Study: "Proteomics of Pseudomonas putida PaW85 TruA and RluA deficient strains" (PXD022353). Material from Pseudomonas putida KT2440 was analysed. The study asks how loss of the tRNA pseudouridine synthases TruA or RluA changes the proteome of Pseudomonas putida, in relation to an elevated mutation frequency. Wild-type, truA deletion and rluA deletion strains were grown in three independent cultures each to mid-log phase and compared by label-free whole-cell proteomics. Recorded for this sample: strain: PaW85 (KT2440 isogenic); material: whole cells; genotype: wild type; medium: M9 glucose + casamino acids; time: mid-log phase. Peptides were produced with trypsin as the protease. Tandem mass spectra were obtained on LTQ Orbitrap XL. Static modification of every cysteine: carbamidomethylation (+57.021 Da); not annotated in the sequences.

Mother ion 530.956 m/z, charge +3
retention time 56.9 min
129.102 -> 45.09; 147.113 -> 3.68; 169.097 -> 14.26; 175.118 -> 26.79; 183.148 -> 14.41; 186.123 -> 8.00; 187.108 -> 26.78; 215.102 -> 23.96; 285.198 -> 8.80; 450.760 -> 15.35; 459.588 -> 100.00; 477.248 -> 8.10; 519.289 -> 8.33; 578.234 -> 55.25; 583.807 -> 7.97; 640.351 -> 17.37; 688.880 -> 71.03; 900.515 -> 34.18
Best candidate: VDPLEHPAVKEASAK
Confidence in the match: 90%
Close rivals: none found
Formula: C70H115N19O23; Calculated mass: 1589.8413 Da; Share of listed intensity explained: 77%; Cleavages seen: 6 of 14; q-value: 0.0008; Protein match: Phosphoglucosamine mutase (glmM, Q88DV3); Location: 382-396; Organism: Pseudomonas putida
Peak annotations: 459.588 is y13+++; 688.880 is y13++; 129.102 is y1-H2O; 900.515 is y9; 187.108 is a2; 215.102 is b2; 640.351 is y12++; 450.760 is y9++; 169.097 is internal PA; 519.289 is y10++; 477.248 is internal PLEH; 583.807 is y11++; 147.113 is y1